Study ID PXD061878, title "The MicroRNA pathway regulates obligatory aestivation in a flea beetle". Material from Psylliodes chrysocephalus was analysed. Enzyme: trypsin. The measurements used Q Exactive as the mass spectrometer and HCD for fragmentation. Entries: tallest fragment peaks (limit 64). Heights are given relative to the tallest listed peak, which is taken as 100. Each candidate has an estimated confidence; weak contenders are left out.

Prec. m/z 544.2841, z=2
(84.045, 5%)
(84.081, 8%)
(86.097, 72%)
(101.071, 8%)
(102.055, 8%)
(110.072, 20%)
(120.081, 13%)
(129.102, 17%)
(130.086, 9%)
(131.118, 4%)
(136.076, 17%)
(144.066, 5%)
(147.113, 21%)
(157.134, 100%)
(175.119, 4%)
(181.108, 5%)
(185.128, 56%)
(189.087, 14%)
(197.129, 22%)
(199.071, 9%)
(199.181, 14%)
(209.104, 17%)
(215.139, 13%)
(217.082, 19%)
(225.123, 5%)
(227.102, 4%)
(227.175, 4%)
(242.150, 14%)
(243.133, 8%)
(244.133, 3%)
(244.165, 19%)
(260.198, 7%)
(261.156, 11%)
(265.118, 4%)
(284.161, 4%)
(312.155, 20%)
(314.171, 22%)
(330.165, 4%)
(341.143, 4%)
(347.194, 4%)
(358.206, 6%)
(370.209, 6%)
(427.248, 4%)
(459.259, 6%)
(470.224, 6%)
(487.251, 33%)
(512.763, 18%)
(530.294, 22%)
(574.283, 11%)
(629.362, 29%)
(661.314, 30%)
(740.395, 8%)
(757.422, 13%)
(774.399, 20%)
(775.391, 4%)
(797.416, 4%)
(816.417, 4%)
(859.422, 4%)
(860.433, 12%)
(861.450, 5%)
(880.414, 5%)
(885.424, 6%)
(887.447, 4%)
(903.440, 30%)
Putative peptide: AIELSSPENK - 99%
Monoisotopic mass: 1086.5557 Da
Precursor mass error: -1.9 ppm
Cleavages seen: 7 of 9
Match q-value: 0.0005
Species: Psylliodes chrysocephalus
Fragment matches:
| m/z | ion |
|---|---|
| 147.113 | y1 |
| 261.156 | y2 |
| 487.251 | y4 |
| 574.283 | y5 |
| 661.314 | y6 |
| 774.399 | y7 |
| 903.440 | y8 |
| 185.128 | b2 |
| 314.171 | b3 |
| 129.102 | y1-H2O |
| 130.086 | y1-NH3 |
| 470.224 | y4-NH3 |
| 885.424 | y8-H2O |
| 157.134 | a2 |
| 215.139 | int(IE-CO) |
| 225.123 | int(IE-H2O) |
| 227.102 | int(PE) |
| 243.133 | int(IE) |
| 312.155 | int(ELS-H2O) |
| 330.165 | int(ELS) |
| 341.143 | int(PEN) |
| 84.045 | imm. E-H2O |
| 84.081 | imm. K-NH3 |
| 86.097 | imm. L/I |
| 102.055 | imm. E |